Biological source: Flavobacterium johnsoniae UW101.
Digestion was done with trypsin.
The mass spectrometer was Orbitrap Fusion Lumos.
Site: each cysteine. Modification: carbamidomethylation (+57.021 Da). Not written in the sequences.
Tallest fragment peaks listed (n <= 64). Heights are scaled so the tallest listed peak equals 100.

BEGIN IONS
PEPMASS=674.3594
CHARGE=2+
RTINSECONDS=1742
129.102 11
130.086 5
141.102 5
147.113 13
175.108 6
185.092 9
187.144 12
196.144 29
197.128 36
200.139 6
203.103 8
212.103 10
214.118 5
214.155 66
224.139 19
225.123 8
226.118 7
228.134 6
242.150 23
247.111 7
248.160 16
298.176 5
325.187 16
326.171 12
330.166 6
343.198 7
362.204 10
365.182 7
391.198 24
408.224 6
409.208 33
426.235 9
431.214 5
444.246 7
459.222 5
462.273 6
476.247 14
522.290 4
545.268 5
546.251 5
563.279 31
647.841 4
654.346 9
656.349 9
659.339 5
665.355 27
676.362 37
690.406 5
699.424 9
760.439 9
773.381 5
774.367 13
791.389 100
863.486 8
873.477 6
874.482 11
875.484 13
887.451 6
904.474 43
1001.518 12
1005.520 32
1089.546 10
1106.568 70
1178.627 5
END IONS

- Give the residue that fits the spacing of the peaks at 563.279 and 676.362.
  The residue mass of leucine or isoleucine (L/I) is 113.084, which matches the gap of 113.083.

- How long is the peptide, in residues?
  Its length is 12 residues.

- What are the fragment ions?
  y1-H2O (129.102); y1-NH3 (130.086); y1 (147.113); TT-CO internal (175.108); TT-H2O internal (185.092); TT internal (203.103); a2 (214.155); b2-H2O (224.139); b2-NH3 (225.123); b2 (242.150); y2 (248.160); b3-H2O (325.187); b3-NH3 (326.171); TID internal (330.166); b3 (343.198); y3 (362.204); b4-H2O (426.235); TTID internal (431.214); b4 (444.246); y4-NH3 (459.222); y4 (476.247); y5-H2O (545.268); y5-NH3 (546.251); y5 (563.279); b6-H2O (654.346); y6-NH3 (659.339); precursor-H2O(2+) (665.355); y6 (676.362); y7-H2O (773.381); y7-NH3 (774.367); y7 (791.389); y8-NH3 (887.451); y8 (904.474); y9 (1005.520); y10-NH3 (1089.546); y10 (1106.568)

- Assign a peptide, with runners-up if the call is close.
  QLTTIDLSNNTK, probability 0.99

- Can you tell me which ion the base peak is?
  m/z 791.389 is identified as y7, representing the last 7 residues (DLSNNTK), charge 1+.

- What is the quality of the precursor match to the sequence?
  The m/z should be 674.3594 in theory, so the error is +0.1 ppm.

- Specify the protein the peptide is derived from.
  Secretion system C-terminal sorting domain-containing protein (Fjoh_1188, A5FKP5), residues 1216 to 1227.

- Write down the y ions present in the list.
  y1, y2, y3, y4, y5, y6, y7, y8, y9 and y10.